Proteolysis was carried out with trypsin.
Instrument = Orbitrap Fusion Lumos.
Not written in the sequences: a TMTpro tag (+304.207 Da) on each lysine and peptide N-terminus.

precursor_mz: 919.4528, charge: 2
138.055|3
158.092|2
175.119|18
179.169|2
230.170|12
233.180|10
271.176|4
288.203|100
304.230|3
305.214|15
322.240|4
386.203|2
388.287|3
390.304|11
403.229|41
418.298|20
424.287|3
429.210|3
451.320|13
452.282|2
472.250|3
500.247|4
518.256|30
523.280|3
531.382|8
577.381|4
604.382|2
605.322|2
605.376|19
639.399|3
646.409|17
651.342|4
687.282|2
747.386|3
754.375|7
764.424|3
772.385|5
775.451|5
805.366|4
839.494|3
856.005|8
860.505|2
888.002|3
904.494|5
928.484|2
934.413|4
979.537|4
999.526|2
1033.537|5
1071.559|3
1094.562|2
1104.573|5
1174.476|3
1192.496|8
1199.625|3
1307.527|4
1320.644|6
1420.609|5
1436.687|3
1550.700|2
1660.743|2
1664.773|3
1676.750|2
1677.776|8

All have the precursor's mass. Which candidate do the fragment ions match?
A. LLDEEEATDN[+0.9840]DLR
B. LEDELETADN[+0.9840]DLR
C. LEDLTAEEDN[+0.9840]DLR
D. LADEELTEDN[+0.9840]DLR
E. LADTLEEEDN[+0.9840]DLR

Candidate A: LLDEEEATDN[+0.9840]DLR.

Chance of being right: 99%
Peaks accounted for: 175.12 = y1, 288.20 = y2, 403.23 = y3, 518.26 = y4, 805.37 = y7, 934.41 = y8, 1192.50 = y10, 1307.53 = y11, 1420.61 = y12, 418.30 = b1, 531.38 = b2, 646.41 = b3, 775.45 = b4, 904.49 = b5, 1033.54 = b6, 1104.57 = b7, 1320.64 = b9, 1550.70 = b11, 158.09 = y1-NH3, 271.18 = y2-NH3, 386.20 = y3-NH3, 500.25 = y4-H2O, 1174.48 = y10-H2O, 390.30 = a1, 305.21 = intact tag